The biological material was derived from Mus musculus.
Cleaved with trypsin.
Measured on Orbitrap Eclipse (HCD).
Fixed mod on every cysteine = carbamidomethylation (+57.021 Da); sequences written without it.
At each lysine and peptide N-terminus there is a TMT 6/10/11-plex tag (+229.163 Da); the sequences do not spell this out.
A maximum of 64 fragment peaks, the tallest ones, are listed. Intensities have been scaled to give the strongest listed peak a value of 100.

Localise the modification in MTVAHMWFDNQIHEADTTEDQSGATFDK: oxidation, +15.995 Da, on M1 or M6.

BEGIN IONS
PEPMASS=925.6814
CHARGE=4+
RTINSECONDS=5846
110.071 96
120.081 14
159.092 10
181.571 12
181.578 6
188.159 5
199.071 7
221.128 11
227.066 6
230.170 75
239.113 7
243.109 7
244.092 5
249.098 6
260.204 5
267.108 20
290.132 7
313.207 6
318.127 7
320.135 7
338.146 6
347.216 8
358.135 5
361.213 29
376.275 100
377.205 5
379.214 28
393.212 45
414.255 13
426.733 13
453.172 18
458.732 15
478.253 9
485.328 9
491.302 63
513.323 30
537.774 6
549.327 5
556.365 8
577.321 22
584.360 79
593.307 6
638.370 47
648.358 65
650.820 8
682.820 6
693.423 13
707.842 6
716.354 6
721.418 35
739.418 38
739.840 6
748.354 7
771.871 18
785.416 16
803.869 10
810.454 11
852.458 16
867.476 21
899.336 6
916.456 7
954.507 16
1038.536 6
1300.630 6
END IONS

The modification resides on M1; written in full, M[Oxidation]TVAHMWFDNQIHEADTTEDQSGATFDK. Putting the modification on M1 matches b5^2+ at 393.212, b3 at 577.321 and b4 at 648.358; putting it on M6 does not.

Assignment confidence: firm
Peaks accounted for: 376.275 [y1], 491.302 [y2], 638.370 [y3], 739.418 [y4], 810.454 [y5], 867.476 [y6], 954.507 [y7], 377.205 [b1], 478.253 [b2], 577.321 [b3], 648.358 [b4], 785.416 [b5], 393.212 [b5^2+], 916.456 [b6], 458.732 [b6^2+], 682.820 [b9^2+], 739.840 [b10^2+], 803.869 [b11^2+], 414.255 [b2-CH4SO], 513.323 [b3-CH4SO], 584.360 [b4-CH4SO], 721.418 [b5-CH4SO], 852.458 [b6-CH4SO], 1038.536 [b7-CH4SO], 1300.630 [b9-CH4SO], 549.327 [a3], 239.113 [int HE-CO], 243.109 [int NQ], 244.092 [int DQ], 249.098 [int HE-H2O], 267.108 [int HE], 290.132 [int MW-CO], 318.127 [int MW], 320.135 [int HEA-H2O], 338.146 [int HEA], 358.135 [int DNQ], 453.172 [int HEAD], 110.071 [imm H], 120.081 [imm F], 159.092 [imm W], 230.170 [tag ion]